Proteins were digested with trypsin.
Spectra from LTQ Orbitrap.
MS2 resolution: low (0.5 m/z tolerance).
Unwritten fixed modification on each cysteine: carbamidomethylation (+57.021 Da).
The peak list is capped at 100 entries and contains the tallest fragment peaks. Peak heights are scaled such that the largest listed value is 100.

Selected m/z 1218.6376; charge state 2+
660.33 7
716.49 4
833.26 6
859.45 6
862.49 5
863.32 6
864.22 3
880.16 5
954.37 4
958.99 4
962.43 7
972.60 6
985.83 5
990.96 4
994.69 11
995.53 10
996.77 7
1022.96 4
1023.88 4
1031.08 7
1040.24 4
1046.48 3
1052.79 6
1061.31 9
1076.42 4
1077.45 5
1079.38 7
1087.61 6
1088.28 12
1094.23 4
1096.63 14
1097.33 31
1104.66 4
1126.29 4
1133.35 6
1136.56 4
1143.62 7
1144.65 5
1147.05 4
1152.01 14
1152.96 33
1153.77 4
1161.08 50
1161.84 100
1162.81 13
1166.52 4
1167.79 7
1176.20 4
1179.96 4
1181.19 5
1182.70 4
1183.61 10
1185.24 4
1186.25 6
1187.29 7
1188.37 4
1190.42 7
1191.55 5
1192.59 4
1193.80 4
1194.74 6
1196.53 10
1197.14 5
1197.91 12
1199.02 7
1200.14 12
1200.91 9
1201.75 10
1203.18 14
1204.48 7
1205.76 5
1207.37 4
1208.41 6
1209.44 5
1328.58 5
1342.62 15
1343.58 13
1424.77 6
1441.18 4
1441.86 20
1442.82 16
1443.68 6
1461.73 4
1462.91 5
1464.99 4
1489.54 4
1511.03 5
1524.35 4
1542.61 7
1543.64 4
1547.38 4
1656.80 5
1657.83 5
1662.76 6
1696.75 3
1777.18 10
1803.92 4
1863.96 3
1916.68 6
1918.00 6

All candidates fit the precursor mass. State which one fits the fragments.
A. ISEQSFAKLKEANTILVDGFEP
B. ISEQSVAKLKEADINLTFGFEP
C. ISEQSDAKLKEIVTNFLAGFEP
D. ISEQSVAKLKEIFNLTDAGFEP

ISEQSDAKLKEIVTNFLAGFEP, candidate C. Series b and y, matched ions: 9 for A, 6 for B, 20 for C and 7 for D.

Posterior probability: 99%
Assigned peaks:
mz,ion
1161.08,b21++
1441.86,b13
1442.82,b13 iso1
1342.62,b12
1096.63,b20++
1343.58,b12 iso1
994.69,b18++
1777.18,y16
1201.75,a11
660.33,b6
859.45,b8
972.60,b9
1424.77,b13-NH3
1657.83,b15 iso1
1656.80,b15
1803.92,b16